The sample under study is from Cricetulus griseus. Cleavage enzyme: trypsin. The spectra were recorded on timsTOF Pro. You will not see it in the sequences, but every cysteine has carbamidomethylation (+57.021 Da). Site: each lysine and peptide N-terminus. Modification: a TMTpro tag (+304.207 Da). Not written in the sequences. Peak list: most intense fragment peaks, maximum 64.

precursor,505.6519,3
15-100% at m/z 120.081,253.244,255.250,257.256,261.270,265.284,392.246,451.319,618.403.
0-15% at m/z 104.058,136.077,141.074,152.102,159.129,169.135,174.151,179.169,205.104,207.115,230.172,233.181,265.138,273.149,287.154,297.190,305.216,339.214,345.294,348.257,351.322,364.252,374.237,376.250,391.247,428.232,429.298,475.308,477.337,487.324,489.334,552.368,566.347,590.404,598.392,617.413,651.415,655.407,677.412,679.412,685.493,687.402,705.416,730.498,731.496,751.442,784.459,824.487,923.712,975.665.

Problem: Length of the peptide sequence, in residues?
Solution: The peptide has 8 residues.

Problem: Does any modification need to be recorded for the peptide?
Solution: No modification to report.

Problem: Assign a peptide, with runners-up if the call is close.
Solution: {"SIILEGFK": "confident, 99%"}

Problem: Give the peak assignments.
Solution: [(451.319, "y1"), (598.392, "y2"), (655.407, "y3"), (784.459, "y4"), (392.246, "b1"), (731.496, "b4"), (487.324, "b2-H2O"), (364.252, "a1"), (477.337, "a2"), (120.081, "imm F"), (305.216, "cleaved tag")]

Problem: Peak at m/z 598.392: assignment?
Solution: Ion y2 is the peak at m/z 598.392: the last 2 residues (FK), charge 1+.

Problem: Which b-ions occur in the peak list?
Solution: b1 and b4.

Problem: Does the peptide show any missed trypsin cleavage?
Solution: Zero.

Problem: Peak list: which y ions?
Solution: y1, y2, y3 and y4.